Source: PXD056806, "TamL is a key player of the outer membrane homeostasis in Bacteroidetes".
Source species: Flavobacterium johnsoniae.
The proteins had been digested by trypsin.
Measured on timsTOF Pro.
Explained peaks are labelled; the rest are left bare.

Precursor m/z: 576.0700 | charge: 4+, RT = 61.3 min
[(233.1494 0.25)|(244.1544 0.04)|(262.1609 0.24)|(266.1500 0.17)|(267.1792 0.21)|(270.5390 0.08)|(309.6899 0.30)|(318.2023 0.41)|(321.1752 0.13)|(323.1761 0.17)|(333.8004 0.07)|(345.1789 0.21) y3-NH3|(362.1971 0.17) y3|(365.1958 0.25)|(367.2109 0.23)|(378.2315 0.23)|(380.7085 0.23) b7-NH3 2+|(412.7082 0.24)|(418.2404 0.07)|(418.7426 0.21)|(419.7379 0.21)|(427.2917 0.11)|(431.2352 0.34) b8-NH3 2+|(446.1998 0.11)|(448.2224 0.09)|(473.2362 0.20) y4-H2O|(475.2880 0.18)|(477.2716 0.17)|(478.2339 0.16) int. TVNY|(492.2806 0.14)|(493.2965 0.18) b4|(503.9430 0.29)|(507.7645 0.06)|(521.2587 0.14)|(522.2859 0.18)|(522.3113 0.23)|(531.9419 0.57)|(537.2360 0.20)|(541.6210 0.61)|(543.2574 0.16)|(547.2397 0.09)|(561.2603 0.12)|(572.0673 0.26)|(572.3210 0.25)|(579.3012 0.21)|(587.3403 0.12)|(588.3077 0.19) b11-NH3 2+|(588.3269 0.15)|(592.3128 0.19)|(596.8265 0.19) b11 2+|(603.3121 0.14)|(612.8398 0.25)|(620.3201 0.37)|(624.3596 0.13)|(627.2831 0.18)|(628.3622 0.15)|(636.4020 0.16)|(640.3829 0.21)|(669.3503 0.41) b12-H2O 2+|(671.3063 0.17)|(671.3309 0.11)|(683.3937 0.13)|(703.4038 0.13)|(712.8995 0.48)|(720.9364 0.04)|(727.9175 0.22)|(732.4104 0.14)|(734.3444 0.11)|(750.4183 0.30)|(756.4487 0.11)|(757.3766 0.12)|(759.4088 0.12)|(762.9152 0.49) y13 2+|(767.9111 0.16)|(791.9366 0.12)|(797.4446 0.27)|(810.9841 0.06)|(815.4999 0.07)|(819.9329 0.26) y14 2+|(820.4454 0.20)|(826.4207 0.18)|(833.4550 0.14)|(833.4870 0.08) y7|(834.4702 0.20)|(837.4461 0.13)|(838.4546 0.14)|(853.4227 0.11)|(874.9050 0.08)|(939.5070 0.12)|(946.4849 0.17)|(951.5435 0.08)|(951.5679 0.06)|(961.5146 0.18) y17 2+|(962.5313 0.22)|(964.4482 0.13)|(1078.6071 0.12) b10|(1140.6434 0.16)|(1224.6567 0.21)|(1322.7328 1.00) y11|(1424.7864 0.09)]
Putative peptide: HKNLGLNTTVNYILKTENTK
How sure: fairly high, 90%
Could also be: -
Theoretical neutral mass: 2300.2488 Da; Precursor error: +0.9 ppm; Backbone bonds with an ion: 9 of 19; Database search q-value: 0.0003; Protein match: Transporter (SAMN05444388_102590, A0A1M5JLB0); Location: 200-219